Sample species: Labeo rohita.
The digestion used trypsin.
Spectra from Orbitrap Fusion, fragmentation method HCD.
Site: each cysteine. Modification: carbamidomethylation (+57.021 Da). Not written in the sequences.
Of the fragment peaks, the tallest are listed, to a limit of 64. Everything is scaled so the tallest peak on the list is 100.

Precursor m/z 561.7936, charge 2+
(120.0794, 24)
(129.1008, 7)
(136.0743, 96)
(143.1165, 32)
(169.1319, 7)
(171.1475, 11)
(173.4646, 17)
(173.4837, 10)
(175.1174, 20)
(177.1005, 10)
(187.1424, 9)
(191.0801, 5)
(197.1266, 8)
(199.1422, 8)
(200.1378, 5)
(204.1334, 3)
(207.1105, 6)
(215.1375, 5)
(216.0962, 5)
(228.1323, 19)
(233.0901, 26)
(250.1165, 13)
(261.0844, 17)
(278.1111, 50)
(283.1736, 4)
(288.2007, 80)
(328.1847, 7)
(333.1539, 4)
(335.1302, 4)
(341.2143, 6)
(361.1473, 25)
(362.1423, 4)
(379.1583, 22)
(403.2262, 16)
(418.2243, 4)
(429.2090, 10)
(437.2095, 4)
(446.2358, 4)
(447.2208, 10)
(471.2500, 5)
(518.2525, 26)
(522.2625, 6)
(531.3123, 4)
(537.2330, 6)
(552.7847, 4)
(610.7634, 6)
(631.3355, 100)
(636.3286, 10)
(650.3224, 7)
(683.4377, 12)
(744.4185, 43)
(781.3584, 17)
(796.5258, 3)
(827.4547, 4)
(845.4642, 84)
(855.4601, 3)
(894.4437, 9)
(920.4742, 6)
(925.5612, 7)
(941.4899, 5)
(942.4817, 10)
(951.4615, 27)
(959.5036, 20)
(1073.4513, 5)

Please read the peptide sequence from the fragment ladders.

The precursor ion at m/z 561.7936 carries charge 2+, so its neutral mass is 1121.573 Da.

y series, read from the C-terminus, starting from water plus a proton (19.018):
y1 175.1174: +156.0996 = R
y2 288.2007: +113.0833 = L/I
y3 403.2262: +115.0255 = D
y4 518.2525: +115.0263 = D
y5 631.3355: +113.0830 = L/I
y6 744.4185: +113.0830 = L/I
y7 845.4642: +101.0457 = T
y8 959.5036: +114.0394 = N
Delta mass, final y ion to intact peptide (MH+): 163.08 = Y

Reading from the N-terminal end, the b series starts at a proton (1.007):
b2 278.1111: +277.1038 = a gap (could be N + Y, in either order)
b3 379.1583: +101.0472 = T

Peptide match YNTILDDLR; calc. mass 1121.572 Da. The mass differences alone cannot distinguish L from I.

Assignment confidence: firm
Annotation:
mz,ion
136.0743,Imm-Y
175.1174,y1
187.1424,TI-28 internal
197.1266,TI-18 internal
215.1375,TI internal
216.0962,NT internal
250.1165,a2
261.0844,b2-17
278.1111,b2
288.2007,y2
361.1473,b3-18
379.1583,b3
403.2262,y3
471.2500,y8-18^2
518.2525,y4
552.7847,p-18^2
631.3355,y5
744.4185,y6
827.4547,y7-18
845.4642,y7
941.4899,y8-18
942.4817,y8-17
959.5036,y8